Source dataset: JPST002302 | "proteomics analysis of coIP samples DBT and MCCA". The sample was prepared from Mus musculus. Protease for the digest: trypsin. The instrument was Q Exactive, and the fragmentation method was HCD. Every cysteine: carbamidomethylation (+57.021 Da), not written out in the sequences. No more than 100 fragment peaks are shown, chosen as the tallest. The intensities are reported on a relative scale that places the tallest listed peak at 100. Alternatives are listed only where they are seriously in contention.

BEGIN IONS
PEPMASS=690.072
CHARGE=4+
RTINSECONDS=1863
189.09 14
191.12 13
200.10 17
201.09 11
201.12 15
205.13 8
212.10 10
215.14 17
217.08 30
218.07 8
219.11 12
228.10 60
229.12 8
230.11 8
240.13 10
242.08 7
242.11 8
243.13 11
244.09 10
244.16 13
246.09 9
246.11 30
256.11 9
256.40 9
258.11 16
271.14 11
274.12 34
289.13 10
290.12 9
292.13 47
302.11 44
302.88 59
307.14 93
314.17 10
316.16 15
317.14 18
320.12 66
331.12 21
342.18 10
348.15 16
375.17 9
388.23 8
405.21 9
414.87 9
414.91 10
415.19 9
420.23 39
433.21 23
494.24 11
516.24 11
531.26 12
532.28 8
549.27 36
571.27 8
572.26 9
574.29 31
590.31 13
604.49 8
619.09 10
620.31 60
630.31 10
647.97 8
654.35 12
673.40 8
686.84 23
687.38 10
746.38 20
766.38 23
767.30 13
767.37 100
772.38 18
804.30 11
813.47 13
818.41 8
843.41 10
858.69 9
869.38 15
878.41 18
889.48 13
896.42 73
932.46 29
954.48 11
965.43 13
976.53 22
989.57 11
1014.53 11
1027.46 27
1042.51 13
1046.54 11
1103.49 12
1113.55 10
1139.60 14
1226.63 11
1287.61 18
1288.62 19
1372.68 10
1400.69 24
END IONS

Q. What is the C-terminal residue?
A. K, that is, lysine.

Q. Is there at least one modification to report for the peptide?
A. No reportable modification.

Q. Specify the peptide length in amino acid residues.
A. 25 residues long.

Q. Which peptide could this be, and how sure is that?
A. SSAAQAIHPGYGFLSENMEFAELCK
Confidence: very high, 99%
Other candidates: none close

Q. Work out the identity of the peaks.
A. y6 at 767.37, y2 at 307.14, y7 at 896.42, y5 at 620.31, b3-H2O at 228.10, y3 at 420.23, y4 at 549.27, b3 at 246.11, y8 at 1027.46, b14 at 1400.69, b8 at 766.38, internal-SEN at 331.12, b13 M+1 at 1288.62, b13 at 1287.61, b4 at 317.14, y7-H2O at 878.41, internal-EFA at 348.15, y4-H2O at 531.26, b6 at 516.24, internal-AAQ at 271.14, y2-H2O at 289.13, internal-AEL at 314.17, internal-SAA-H2O at 212.10, internal-AAQA at 342.18, internal-GFLS at 405.21, y2-NH3 at 290.12, internal-PGYG at 375.17, internal-SAA at 230.11

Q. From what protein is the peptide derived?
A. Methylcrotonoyl-CoA carboxylase subunit alpha, mitochondrial (Mccc1, Q99MR8), residues 115 to 139.